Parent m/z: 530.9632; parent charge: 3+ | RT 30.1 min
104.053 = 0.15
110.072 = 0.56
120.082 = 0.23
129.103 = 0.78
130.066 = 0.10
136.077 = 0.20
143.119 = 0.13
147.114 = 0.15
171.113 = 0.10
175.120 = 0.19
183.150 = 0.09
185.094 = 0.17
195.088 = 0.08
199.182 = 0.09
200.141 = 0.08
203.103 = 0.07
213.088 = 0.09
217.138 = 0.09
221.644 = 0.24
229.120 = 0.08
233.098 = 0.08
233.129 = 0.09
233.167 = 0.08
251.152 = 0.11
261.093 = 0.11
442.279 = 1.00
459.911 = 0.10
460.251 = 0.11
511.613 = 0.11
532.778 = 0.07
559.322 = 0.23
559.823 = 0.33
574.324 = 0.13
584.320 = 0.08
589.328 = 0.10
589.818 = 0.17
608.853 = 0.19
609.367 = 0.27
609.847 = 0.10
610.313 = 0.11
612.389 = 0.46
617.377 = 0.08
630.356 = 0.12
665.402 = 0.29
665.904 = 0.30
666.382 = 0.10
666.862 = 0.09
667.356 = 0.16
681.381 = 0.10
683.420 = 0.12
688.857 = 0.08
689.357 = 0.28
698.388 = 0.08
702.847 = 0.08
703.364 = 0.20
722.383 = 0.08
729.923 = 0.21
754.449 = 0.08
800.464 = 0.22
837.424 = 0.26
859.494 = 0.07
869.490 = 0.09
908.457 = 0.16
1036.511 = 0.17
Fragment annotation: 136.077 -> Y immonium, 175.120 -> y1, 221.644 -> y4^2, 442.279 -> y4, 612.389 -> y6, 666.382 -> y7-NH3, 683.420 -> y7, 722.383 -> b5, 754.449 -> y8, 837.424 -> b6, 869.490 -> y9, 908.457 -> b7, 1036.511 -> b9
Likeliest peptide: KW[Dioxidation]YVIDAAGLPLGR
Match probability: 0.85
Could also be: none of these [0.15]
PTMs: dioxidation on W2; Elemental formula: C74H115N19O20; Monoisotopic mass: 1589.8566 Da; Bonds covered: 7 of 13; Protein: Large ribosomal subunit protein uL13 (rplM, A0A8S0XVB5); Position in protein: 14-27; Taxon: Acididesulfobacillus acetoxydans; Precursor neutral mass: 1589.868 Da; Order taken from the database: K1-I5, P11-G13

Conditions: The sample is from Acididesulfobacillus acetoxydans. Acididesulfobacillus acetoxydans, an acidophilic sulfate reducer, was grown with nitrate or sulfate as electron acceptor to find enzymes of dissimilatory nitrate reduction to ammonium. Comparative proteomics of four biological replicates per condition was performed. Conditions of this sample: strain: DSM 29876; material: cells; medium: anoxic basal medium with glycerol and yeast extract; time: mid-exponential phase; treatment: sulfate as electron acceptor (20 mM sulfate). Protease used: trypsin. Instrument: Orbitrap Exploris 480, HCD.